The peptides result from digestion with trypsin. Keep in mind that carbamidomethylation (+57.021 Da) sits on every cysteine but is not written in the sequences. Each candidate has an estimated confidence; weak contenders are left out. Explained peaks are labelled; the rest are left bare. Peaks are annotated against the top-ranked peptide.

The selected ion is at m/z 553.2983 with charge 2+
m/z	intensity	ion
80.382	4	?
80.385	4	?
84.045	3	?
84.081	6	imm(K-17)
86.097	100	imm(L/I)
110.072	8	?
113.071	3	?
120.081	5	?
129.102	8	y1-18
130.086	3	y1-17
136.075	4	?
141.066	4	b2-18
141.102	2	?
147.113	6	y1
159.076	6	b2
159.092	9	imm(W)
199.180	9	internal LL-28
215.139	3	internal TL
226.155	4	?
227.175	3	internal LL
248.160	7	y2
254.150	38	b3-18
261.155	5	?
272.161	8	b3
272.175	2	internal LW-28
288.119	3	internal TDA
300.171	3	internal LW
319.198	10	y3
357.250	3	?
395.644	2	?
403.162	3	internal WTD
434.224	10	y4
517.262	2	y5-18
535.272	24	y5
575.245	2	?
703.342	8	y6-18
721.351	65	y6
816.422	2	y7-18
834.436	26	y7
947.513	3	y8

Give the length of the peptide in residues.
Its length is 10 residues.

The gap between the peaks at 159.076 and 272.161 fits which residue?
Taking the difference yields 113.085, in agreement with leucine or isoleucine (L/I), residue mass 113.084.

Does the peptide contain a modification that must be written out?
No, none.

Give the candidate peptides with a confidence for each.
1. GTLLWTDATK - very high

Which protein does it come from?
Egf-like domain protein (A0A5K4ESR8), residues 2071 to 2080; number of other genes with the same peptide: 3.

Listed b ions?
b2 and b3.

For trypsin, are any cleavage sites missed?
Missed sites: 0.

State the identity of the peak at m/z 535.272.
m/z 535.272 corresponds to y5, i.e. the last 5 residues (TDATK), charge 1+.